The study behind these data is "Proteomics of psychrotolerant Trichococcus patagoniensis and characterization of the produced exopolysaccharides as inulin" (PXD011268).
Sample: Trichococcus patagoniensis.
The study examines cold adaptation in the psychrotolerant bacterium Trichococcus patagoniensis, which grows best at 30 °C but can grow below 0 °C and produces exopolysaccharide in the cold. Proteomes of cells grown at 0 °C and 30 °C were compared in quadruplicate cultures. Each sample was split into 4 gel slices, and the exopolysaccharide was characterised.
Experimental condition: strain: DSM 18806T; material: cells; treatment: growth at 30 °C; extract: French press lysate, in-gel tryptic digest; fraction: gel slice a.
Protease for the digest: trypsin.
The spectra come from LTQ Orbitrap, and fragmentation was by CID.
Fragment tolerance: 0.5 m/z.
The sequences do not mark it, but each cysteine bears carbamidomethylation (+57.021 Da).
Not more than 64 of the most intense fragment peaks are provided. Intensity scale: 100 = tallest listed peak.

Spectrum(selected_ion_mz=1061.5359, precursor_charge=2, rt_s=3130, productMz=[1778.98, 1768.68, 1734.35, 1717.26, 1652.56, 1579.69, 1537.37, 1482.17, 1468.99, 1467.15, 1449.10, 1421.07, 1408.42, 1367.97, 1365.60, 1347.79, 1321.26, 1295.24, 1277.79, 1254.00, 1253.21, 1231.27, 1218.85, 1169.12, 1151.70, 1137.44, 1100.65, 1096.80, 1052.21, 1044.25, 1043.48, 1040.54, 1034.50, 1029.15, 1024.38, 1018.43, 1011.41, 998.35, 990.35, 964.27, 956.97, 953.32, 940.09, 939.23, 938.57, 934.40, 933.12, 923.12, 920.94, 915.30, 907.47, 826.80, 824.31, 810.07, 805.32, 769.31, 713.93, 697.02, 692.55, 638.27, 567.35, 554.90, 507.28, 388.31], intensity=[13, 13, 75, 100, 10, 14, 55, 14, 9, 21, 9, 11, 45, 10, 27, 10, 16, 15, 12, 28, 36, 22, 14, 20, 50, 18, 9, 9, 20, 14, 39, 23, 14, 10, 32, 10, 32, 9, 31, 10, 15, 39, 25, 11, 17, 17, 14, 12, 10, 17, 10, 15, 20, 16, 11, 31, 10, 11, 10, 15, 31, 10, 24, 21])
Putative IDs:
- QDILDEIENVEWLHPSGK - confident, 99%
Mods: none | Calculated monoisotopic mass: 2121.0378 Da | Bonds covered: 8 of 17 | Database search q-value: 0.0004 | Taxon: Trichococcus patagoniensis | Measured neutral mass: 2121.057 Da | Residues whose order the peaks leave open: Q1-L4, E8-V10, L13-H14, P15-K18
Fragment matches: b14 1734.35 | y13 1537.37 | y12 1408.42 | y8 953.32 | y13²⁺ 769.31 | y7 824.31 | b10 1169.12 | b7-NH3 810.07 | y6 638.27 | y14²⁺ 826.80 | y11 1295.24 | b8-NH3 939.23 | b6-NH3 697.02 | b6 713.93 | y14 1652.56